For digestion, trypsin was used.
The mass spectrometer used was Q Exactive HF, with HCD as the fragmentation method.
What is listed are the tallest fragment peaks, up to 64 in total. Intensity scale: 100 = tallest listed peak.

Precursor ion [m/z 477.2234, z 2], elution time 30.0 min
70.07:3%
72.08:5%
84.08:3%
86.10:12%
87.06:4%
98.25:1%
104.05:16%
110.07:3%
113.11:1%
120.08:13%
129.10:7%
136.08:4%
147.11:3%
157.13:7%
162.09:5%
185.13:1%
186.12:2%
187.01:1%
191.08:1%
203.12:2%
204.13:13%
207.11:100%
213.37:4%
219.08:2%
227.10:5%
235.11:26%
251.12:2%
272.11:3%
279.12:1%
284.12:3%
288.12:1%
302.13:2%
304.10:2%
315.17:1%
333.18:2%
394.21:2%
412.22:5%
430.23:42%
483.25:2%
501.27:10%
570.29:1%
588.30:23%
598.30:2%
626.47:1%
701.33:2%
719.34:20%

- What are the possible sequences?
  * SFMSAPEGK: secure, 99%

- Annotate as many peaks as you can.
  70.07 immonium P; 84.08 immonium K-17; 104.05 immonium M; 120.08 immonium F; 129.10 y1-18; 147.11 y1; 186.12 y2-18; 191.08 internal MS-28; 204.13 y2; 207.11 a2; 219.08 internal MS; 227.10 internal PE; 235.11 b2; 251.12 internal FM-28; 279.12 internal FM; 284.12 internal PEG; 315.17 y3-18; 333.18 y3; 412.22 y4-18; 430.23 y4; 483.25 y5-18; 501.27 y5; 570.29 y6-18; 588.30 y6; 701.33 y7-18; 719.34 y7